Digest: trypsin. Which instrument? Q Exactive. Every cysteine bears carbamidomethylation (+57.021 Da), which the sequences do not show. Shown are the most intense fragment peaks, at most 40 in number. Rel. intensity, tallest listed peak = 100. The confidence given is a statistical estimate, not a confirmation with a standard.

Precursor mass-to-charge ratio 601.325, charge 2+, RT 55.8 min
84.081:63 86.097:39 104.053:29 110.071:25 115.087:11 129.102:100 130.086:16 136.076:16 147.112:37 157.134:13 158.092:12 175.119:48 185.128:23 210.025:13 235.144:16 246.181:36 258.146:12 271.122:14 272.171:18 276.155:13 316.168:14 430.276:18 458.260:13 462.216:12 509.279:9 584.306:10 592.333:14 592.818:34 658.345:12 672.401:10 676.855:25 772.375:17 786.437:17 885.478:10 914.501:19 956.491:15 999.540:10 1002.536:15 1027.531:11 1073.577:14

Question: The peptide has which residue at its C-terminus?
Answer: Arginine (R).

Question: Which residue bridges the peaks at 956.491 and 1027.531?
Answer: It works out to 71.040, which fits alanine (A) (residue mass 71.037).

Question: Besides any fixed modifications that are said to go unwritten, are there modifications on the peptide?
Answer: No, there is none to report.

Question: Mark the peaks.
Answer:
  175.119 y1+
  430.276 y4+
  672.401 y6+
  914.501 y8+
  772.375 b6+
  956.491 b8+
  1027.531 b9+
  158.092 y1-NH3+
  271.122 b2-NH3+
  999.540 a9+
  592.818 prec-NH3++
  86.097 imm L/I
  104.053 imm M

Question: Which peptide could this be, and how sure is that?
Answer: MRNQLELAAR
Confidence in the match: 99%
Not ruled out: -